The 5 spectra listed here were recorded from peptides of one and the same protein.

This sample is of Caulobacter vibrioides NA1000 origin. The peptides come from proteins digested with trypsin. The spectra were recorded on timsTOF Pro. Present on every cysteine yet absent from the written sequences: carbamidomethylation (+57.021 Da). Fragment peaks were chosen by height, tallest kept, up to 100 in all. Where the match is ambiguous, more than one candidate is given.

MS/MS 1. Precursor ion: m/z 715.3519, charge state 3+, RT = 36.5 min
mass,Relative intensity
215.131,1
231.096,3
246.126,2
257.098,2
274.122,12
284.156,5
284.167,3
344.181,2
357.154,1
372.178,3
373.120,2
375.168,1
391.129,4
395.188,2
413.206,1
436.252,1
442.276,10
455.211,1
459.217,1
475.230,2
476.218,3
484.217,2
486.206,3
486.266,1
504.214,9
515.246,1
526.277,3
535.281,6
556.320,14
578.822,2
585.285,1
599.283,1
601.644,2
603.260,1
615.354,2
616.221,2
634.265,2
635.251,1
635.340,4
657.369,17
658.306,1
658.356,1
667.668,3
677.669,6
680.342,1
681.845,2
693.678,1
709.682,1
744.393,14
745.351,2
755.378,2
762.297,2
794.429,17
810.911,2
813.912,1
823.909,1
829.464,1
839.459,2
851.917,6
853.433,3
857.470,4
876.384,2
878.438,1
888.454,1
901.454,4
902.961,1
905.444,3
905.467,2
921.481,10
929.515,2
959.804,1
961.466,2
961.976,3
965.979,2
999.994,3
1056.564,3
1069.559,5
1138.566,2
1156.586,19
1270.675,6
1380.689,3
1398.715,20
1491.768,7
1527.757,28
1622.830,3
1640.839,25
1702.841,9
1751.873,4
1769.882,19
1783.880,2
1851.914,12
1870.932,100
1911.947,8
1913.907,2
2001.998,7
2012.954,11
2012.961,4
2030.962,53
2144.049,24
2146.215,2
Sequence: ICTELEELSFQHTNPVAR (prob. 99%)
Ion assignments:
* 231.096 = TE internal
* 246.126 = a2
* 274.122 = b2
* 344.181 = TEL internal
* 372.178 = ELE internal
* 373.120 = CTE-H2O internal
* 375.168 = b3
* 391.129 = CTE internal
* 442.276 = y4
* 476.218 = a4
* 486.206 = b4-H2O
* 504.214 = b4
* 526.277 = y9-H2O++
* 535.281 = y9++
* 556.320 = y5
* 599.283 = b5-H2O
* 635.340 = y11++
* 657.369 = y6
* 709.682 = p-NH3+++
* 755.378 = y13-H2O++
* 794.429 = y7
* 905.467 = y8-NH3
* 1069.559 = y9
* 1138.566 = y10-H2O
* 1156.586 = y10
* 1398.715 = y12
* 1527.757 = y13
* 1622.830 = y14-H2O
* 1640.839 = y14
* 1751.873 = y15-H2O
* 1769.882 = y15
* 1870.932 = y16
* 2012.954 = y17-H2O
* 2030.962 = y17
* 2144.049 = p

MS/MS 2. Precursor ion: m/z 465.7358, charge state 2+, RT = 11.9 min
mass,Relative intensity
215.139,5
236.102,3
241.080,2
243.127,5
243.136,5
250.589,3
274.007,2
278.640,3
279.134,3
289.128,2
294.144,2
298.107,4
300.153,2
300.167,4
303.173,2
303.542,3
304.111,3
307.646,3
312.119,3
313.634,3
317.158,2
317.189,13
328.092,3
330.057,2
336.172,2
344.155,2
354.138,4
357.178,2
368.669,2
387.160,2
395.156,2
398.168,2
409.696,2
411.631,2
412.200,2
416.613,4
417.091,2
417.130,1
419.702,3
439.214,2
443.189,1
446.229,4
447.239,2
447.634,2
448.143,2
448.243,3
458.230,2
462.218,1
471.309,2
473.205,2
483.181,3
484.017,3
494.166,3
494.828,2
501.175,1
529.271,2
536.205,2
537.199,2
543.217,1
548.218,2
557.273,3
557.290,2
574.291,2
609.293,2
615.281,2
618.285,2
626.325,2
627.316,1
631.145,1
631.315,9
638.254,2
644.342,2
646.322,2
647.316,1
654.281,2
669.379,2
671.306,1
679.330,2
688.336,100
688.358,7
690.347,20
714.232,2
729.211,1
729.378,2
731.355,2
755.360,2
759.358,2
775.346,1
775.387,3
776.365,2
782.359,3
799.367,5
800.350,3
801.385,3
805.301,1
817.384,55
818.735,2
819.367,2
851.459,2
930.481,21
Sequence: IEGGQEAAR (prob. 99%)
Ion assignments:
* 215.139 = a2
* 243.136 = b2
* 279.134 = y5-NH3++
* 300.153 = b3
* 300.167 = y3-NH3
* 307.646 = y6-NH3++
* 317.189 = y3
* 357.178 = b4
* 446.229 = y4
* 557.273 = y5-NH3
* 574.291 = y5
* 631.315 = y6
* 671.306 = y7-NH3
* 688.336 = y7
* 799.367 = y8-H2O
* 800.350 = y8-NH3
* 817.384 = y8

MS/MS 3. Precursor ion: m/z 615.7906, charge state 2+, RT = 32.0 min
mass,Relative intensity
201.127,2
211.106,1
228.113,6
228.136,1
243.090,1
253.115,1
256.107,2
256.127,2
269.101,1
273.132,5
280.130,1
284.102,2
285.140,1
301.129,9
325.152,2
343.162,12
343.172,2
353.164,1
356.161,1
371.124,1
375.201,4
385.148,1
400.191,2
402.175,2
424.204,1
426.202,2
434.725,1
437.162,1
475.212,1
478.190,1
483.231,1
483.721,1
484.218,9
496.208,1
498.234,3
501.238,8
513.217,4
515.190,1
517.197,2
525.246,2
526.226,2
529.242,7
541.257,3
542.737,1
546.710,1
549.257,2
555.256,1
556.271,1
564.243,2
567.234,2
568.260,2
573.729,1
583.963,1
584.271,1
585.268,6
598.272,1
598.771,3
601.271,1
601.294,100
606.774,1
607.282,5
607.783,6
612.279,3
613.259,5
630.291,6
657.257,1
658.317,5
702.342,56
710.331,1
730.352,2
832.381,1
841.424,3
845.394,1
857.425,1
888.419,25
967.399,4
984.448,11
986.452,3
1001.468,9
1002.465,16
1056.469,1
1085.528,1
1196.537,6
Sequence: DLNWTPEAER (prob. 99%)
Ion assignments:
* 201.127 = a2
* 211.106 = b2-H2O
* 228.136 = LN internal
* 301.129 = NW internal
* 325.152 = b3-H2O
* 343.162 = b3
* 375.201 = y3
* 402.175 = NWT internal
* 529.242 = b4
* 584.271 = y5-NH3
* 601.294 = y5
* 607.282 = p-NH3++
* 607.783 = p-NH3++ M+1
* 612.279 = b5-H2O
* 613.259 = b5-NH3
* 630.291 = b5
* 702.342 = y6
* 888.419 = y7
* 984.448 = y8-H2O
* 1002.465 = y8
* 1056.469 = b9

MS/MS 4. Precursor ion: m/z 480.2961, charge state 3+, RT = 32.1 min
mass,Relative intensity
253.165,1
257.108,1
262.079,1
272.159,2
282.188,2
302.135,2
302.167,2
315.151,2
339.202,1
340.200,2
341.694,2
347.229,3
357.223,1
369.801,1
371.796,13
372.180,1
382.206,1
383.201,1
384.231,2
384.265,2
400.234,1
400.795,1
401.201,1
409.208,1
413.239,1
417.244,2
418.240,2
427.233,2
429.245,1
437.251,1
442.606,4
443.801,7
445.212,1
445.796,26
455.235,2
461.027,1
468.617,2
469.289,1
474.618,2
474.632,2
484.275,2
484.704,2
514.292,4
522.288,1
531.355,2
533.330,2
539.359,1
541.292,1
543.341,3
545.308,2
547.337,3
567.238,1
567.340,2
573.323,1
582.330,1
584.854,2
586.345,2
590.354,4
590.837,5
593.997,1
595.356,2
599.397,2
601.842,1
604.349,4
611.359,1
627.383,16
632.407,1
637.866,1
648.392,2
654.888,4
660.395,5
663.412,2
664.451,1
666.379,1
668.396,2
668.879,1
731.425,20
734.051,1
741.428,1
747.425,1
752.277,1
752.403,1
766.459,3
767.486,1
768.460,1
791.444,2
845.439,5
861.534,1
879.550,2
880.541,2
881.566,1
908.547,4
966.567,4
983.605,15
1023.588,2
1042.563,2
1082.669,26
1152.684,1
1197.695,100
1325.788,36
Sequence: LKDVSLRPILER (prob. 99%)
Ion assignments:
* 272.159 = b5++
* 302.135 = DVS internal
* 339.202 = b3-H2O
* 357.223 = SLR internal
* 417.244 = y3
* 474.618 = p-NH3+++
* 533.330 = y9-NH3++
* 590.837 = y10-NH3++
* 627.383 = y5
* 654.888 = y11-NH3++
* 766.459 = y6-NH3
* 879.550 = y7-NH3
* 966.567 = y8-NH3
* 983.605 = y8
* 1082.669 = y9
* 1197.695 = y10
* 1325.788 = y11

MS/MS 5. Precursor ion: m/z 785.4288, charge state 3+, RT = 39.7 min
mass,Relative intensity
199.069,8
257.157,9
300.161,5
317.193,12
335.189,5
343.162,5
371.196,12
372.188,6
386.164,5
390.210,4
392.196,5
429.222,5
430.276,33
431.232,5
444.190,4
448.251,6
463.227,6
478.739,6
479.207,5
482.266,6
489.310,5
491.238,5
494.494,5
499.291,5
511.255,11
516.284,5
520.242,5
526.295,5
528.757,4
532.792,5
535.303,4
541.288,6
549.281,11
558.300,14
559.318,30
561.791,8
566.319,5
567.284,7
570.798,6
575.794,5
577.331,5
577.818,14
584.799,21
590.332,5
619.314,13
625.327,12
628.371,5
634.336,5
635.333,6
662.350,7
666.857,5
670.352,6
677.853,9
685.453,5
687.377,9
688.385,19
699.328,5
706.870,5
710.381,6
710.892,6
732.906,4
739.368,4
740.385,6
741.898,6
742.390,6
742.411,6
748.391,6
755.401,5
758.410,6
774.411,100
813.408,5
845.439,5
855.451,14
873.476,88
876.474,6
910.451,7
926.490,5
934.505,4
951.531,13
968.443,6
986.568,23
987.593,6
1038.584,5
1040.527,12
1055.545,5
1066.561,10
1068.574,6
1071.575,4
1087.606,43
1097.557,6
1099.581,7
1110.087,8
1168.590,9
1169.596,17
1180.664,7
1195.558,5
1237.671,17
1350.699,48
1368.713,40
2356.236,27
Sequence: LDVLREEQGGAVTLVSQEIAAR (prob. 99%)
Ion assignments:
* 317.193 = y3
* 335.189 = y6-H2O++
* 430.276 = y4
* 535.303 = y10-H2O++
* 549.281 = b10++
* 559.318 = y5
* 575.794 = b11-H2O++
* 584.799 = b11++
* 625.327 = b12-H2O++
* 634.336 = b12++
* 670.352 = y6-NH3
* 687.377 = y6
* 741.898 = y15-NH3++
* 774.411 = y7
* 855.451 = b7
* 873.476 = y8
* 986.568 = y9
* 1040.527 = b9
* 1087.606 = y10
* 1097.557 = b10
* 1168.590 = b11
* 1350.699 = b13-H2O
* 1368.713 = b13

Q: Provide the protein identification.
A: GTP pyrophosphokinase rsh (spoT, A0A0H3C9W6).

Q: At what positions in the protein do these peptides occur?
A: ICTELEELSFQHTNPVAR (198-215), LDVLREEQGGAVTLVSQEIAAR (222-243), LKDVSLRPILER (527-538), IEGGQEAAR (583-591), DLNWTPEAER (652-661).

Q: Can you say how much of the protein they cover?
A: The peptides cover 71 of the 742 residues, i.e. 10%.